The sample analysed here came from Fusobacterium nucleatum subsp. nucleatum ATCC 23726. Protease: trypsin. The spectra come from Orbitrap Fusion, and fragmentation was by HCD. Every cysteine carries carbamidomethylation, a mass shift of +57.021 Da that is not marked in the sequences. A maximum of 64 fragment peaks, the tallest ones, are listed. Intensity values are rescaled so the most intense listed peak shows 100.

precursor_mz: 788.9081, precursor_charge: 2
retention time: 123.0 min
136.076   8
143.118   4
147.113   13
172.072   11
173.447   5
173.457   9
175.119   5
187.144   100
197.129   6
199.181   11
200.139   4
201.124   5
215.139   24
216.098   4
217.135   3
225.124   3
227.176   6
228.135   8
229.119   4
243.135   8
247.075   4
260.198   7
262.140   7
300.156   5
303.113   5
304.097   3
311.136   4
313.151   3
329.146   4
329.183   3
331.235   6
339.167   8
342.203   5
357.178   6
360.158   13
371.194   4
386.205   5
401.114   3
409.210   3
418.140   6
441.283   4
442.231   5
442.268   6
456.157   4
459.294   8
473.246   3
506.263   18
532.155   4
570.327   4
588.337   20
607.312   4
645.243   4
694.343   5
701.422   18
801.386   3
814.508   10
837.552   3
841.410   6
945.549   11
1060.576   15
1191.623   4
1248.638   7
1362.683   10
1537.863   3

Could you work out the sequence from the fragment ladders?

For the precursor at m/z 788.9081 in charge state 2+, the neutral mass is 1575.802 Da.

From the C-terminus, the y series, with water plus one proton (19.018) as its origin:
y1 147.113: +128.095 = K
y2 260.198: +113.085 = L/I
y3 331.235: +71.037 = A
y4 459.294: +128.059 = Q
y5 588.337: +129.043 = E
y6 701.422: +113.085 = L/I
y7 814.508: +113.086 = L/I
y8 945.549: +131.041 = M
y9 1060.576: +115.027 = D
y10 1191.623: +131.047 = M
y11 1248.638: +57.015 = G
y12 1362.683: +114.045 = N
Delta (MH+ - last y): 214.13 = possibly L/I + T

The b ladder begins at 1.007 (a proton) and is read from the N-terminus:
b2 215.139: +214.132 = possibly L/I + T
b3 329.183: +114.044 = N
b4 386.205: +57.022 = G

These steps get as far as (214.132 Da)NGMDMLLEQALK, leaving the gaps open. Read L as L or I.

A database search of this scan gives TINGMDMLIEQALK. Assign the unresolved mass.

TI accounts for the 214.132 gap (calc. 214.132).
Peptide mass: 1575.800 Da (calculated).

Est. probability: 0.99
Peaks accounted for:
147.11 y1
172.07 NG internal
187.14 a2
197.13 b2-H2O
199.18 LI-CO internal
200.14 IN-CO internal
215.14 b2
225.12 IE-H2O internal
227.18 LI internal
228.14 IN internal
243.14 IE internal
247.08 MD internal
260.20 y2
303.11 NGM internal
304.10 GMD internal
311.14 EQA-H2O internal
329.15 EQA internal
329.18 b3
331.24 y3
360.16 DML internal
371.19 IEQ internal
386.21 b4
418.14 NGMD internal
441.28 y4-H2O
442.23 IEQA internal
442.27 y4-NH3
459.29 y4
473.25 DMLI internal
570.33 y5-H2O
588.34 y5
701.42 y6
814.51 y7
945.55 y8
1060.58 y9
1191.62 y10
1248.64 y11
1362.68 y12